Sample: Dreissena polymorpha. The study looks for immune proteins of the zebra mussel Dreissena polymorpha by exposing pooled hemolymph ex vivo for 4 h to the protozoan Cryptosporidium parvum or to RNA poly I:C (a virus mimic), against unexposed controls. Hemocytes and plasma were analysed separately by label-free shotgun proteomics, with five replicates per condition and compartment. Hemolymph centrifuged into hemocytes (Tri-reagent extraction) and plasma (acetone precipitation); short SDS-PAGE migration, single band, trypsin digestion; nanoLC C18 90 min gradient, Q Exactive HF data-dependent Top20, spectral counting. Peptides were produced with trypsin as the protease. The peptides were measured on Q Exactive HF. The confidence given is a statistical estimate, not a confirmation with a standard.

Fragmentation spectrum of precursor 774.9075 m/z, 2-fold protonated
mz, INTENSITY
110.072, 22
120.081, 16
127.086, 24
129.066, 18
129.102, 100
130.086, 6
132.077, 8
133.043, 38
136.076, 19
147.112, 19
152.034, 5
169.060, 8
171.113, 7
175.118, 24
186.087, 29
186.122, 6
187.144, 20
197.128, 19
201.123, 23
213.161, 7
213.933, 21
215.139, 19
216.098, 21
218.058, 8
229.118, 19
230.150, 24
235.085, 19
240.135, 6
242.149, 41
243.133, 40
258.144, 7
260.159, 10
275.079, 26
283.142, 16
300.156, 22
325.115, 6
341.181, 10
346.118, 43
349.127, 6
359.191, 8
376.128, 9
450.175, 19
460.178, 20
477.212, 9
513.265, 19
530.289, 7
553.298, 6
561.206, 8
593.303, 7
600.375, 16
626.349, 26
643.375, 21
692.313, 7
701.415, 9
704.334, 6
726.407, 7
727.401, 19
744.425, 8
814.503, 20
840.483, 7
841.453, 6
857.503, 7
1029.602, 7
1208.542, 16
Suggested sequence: TKEK[Carbamyl]ITITNC[Carbamidomethyl]GQL [highly likely]
PTMs: carbamylation on K4 and carbamidomethylation on C10; Formula: C64H113N19O23S; Theoretical neutral mass: 1547.7977 Da; Cleavages seen: 8 of 12; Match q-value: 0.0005
Identified fragments:
  260.16 y2
  477.21 y4
  692.31 y6
  230.15 b2
  359.19 b3
  530.29 b4
  643.38 b5
  744.43 b6
  857.50 b7
  242.15 y2-H2O
  243.13 y2-NH3
  300.16 y3-NH3
  460.18 y4-NH3
  341.18 b3-H2O
  513.27 b4-NH3
  626.35 b5-NH3
  726.41 b6-H2O
  727.40 b6-NH3
  840.48 b7-NH3
  346.12 C[Carbamidomethyl]GQ internal
  376.13 TNC[Carbamidomethyl] internal
  133.04 immonium C(cam)